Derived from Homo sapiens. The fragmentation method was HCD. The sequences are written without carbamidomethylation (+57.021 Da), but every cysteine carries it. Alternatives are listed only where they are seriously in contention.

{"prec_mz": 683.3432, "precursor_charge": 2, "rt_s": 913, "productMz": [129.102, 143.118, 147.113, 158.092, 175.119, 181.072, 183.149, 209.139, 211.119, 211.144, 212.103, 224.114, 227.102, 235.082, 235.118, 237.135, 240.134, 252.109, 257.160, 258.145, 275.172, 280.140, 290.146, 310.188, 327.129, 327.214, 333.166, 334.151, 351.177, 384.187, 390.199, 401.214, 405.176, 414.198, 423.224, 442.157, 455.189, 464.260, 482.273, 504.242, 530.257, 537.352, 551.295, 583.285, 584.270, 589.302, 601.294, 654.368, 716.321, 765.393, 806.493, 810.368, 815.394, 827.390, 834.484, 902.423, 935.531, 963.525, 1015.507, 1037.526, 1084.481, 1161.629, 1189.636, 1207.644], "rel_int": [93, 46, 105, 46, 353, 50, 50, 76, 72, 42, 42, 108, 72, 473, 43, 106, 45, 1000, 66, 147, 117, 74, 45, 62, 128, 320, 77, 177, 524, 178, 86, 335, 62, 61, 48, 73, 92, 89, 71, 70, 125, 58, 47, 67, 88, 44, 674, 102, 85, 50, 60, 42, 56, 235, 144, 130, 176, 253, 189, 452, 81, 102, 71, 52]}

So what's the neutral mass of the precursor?
M = (m/z − 1.00728) × 2 = 1364.672 Da.

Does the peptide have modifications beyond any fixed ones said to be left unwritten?
No modification to report.

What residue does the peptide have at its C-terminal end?
Lysine, K.

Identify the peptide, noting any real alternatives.
NHVISVDPNDQK - 0.99

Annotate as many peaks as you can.
147.113 (y1), 275.172 (y2), 390.199 (y3), 504.242 (y4), 601.294 (y5), 716.321 (y6), 815.394 (y7), 902.423 (y8), 1015.507 (y9), 252.109 (b2), 351.177 (b3), 464.260 (b4), 551.295 (b5), 765.393 (b7), 129.102 (y1-H2O), 257.160 (y2-H2O), 258.145 (y2-NH3), 583.285 (y5-H2O), 584.270 (y5-NH3), 235.082 (b2-NH3), 333.166 (b3-H2O), 334.151 (b3-NH3), 224.114 (a2), 209.139 (int HV-CO), 212.103 (int PN), 237.135 (int HV), 327.129 (int DPN), 442.157 (int DPND), 455.189 (int PNDQ)